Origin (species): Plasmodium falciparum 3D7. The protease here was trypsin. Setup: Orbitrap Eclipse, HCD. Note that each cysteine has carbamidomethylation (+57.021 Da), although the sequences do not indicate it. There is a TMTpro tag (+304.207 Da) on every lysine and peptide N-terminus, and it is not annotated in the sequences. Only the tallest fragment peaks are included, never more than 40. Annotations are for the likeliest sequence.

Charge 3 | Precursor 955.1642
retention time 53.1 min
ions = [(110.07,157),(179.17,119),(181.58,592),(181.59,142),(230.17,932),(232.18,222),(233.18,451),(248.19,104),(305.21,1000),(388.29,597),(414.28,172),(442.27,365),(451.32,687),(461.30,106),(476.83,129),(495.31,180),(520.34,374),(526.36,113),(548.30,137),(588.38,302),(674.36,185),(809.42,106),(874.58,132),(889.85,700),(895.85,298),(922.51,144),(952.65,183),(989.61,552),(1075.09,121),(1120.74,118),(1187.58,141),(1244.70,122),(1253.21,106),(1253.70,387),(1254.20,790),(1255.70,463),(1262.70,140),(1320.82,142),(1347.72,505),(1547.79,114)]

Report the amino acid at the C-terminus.
Lysine, i.e. K.

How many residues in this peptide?
The peptide has 13 residues.

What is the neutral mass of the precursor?
2862.471 Da, found by subtracting 1.00728 from the m/z and multiplying the difference by 3.

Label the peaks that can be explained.
y1 (451.32), b1 (442.27), b2 (874.58), b3 (989.61), b3(2+) (495.31), b6 (1347.72), b6(2+) (674.36), b8 (1547.79), y2-H3PO4 (520.34), y3-H3PO4 (952.65), y3-H3PO4(2+) (476.83), y4-H3PO4(2+) (526.36), a1 (414.28), precursor-H3PO4(3+) (922.51), imm H (110.07), cleaved tag (305.21)

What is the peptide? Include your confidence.
HKDNEDAES[Phospho]VKS[Phospho]K 0.99